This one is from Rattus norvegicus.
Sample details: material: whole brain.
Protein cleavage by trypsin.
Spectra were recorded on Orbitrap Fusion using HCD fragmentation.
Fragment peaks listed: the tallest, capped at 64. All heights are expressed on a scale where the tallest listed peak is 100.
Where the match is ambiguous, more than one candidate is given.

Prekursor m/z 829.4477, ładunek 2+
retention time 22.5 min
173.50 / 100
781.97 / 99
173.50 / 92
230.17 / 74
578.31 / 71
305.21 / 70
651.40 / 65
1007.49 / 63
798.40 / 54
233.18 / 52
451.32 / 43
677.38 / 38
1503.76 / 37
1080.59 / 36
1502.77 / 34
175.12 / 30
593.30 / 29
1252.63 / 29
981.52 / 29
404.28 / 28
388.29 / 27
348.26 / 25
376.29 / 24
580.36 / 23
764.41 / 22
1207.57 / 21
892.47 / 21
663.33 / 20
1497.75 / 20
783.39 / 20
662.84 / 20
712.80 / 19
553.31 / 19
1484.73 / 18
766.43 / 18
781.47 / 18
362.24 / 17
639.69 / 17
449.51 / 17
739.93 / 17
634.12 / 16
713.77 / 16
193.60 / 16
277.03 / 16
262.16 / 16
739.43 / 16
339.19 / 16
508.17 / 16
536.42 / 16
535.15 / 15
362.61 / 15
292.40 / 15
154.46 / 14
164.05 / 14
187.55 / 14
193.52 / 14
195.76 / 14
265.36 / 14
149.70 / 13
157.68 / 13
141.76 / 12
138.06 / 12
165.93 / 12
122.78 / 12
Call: [TMTpro]-TGDVSQDAEK[TMTpro], probability 99%
Mass error: -0.4 ppm
Cleavages seen: 8 of 9
Species: Rattus norvegicus
Measured neutral mass: 1656.881 Da
Labelled peaks:
| m/z | ion |
|---|---|
| 451.32 | y1 |
| 580.36 | y2 |
| 651.40 | y3 |
| 766.43 | y4 |
| 981.52 | y6 |
| 1080.59 | y7 |
| 1252.63 | y9 |
| 578.31 | b3 |
| 677.38 | b4 |
| 764.41 | b5 |
| 892.47 | b6 |
| 1007.49 | b7 |
| 1207.57 | b9 |
| 305.21 | cleaved tag |